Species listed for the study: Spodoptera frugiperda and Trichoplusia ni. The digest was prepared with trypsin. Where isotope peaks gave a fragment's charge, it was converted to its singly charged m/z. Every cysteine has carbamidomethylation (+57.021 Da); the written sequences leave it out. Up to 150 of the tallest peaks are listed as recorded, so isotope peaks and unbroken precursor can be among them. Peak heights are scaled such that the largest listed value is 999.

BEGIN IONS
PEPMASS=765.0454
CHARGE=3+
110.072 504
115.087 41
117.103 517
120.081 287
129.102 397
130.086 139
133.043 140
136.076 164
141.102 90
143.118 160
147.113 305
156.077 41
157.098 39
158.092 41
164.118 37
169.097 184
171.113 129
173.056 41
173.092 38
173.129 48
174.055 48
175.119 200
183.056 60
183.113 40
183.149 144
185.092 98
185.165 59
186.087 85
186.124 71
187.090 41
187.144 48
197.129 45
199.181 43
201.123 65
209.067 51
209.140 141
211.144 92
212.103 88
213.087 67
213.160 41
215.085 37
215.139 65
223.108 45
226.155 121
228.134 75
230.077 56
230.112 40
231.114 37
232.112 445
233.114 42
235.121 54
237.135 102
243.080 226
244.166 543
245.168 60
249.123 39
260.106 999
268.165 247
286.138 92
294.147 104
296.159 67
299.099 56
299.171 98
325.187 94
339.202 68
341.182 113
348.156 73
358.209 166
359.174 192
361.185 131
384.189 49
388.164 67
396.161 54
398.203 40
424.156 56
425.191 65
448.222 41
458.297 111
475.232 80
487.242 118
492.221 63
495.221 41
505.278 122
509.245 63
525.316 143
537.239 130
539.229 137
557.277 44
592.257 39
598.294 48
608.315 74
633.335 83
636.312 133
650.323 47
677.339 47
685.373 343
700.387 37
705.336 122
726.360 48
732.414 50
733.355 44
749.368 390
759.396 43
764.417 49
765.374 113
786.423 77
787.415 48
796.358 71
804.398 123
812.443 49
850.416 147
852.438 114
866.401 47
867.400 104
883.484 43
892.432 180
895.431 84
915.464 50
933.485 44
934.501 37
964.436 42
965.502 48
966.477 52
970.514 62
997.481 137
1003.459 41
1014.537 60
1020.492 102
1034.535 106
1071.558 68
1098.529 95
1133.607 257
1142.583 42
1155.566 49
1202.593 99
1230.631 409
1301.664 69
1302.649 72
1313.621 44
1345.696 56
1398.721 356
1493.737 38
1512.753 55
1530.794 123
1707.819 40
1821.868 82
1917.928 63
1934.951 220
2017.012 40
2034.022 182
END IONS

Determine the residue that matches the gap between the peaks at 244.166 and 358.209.
Observed difference: 114.043. Matching residue: asparagine (N). Residue mass: 114.043.

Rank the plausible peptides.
{"VCVLNGDHPAPIQCVQFNPK": "secure, 99%"}

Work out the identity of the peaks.
110.072 imm. H, 120.081 imm. F, 129.102 y1-H2O+, 130.086 y1-NH3+, 133.043 imm. C(cam), 147.113 y1+, 226.155 y2-H2O+, 232.112 a2+, 233.114 a2+ isotope, 244.166 y2+, 245.168 y2+ isotope, 260.106 b2+, 339.202 internal-PIQ, 341.182 y3-NH3+, 358.209 y3+, 359.174 b3+, 388.164 internal-QCV, 424.156 internal-NGDH, 505.278 y4+, 633.335 y5+, 726.360 internal-PIQCVQ, 892.432 y7+, 1003.459 y8-NH3+, 1020.492 y8+, 1230.631 y10+, 1301.664 y11+, 1398.721 y12+, 1707.819 y15+, 1821.868 y16+, 1934.951 y17+, 2017.012 y18-NH3+, 2034.022 y18+

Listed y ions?
y1, y2, y3, y4, y5, y7, y8, y10, y11, y12, y15, y16, y17 and y18.

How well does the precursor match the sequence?
m/z calculated: 765.0454. Resulting error: 0.0 ppm.

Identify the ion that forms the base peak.
Identity of m/z 260.106: b2+ - the first 2 residues (VC), charge 1+.